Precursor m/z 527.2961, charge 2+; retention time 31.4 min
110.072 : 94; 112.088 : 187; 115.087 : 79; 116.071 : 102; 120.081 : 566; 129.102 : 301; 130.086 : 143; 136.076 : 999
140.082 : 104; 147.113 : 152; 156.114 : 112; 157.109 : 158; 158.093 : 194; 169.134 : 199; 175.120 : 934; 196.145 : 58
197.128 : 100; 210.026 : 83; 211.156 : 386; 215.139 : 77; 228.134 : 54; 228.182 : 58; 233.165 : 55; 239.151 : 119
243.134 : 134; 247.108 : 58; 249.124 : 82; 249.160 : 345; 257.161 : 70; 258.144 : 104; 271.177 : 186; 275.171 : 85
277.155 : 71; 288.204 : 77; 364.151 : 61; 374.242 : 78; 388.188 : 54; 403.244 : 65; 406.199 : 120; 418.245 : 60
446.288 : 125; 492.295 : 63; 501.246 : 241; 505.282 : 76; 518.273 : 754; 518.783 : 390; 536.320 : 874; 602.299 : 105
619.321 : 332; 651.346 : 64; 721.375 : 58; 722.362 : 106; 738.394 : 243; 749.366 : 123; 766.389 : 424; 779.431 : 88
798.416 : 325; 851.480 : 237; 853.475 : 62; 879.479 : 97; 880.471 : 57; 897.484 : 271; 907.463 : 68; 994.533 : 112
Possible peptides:
#1 RVFDTFIR (prob. 99%)
PTMs: none; Formula: C49H76N14O12; Calculated mass: 1052.5767 Da; Intensity explained: 59%; Cleavages seen: 7 of 7; Observed mass: 1052.578 Da
Fragment assignments: 175.120 (y1); 288.204 (y2); 536.320 (y4); 651.346 (y5); 798.416 (y6); 897.484 (y7); 403.244 (b3); 518.273 (b4); 619.321 (b5); 766.389 (b6); 879.479 (b7); 157.109 (y1-H2O); 158.093 (y1-NH3); 271.177 (y2-NH3); 418.245 (y3-NH3); 239.151 (b2-NH3); 501.246 (b4-NH3); 602.299 (b5-NH3); 749.366 (b6-NH3); 228.182 (a2); 738.394 (a6); 851.480 (a7); 518.783 (precursor-NH3 2+); 249.124 (internal TF); 364.151 (internal FDT); 112.088 (immonium R-NH3); 120.081 (immonium F)

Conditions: Sampled organism(s): Homo sapiens. Sample details: material: ejaculated spermatozoa. Protease for the digest: trypsin. Note that fragmentation was by HCD.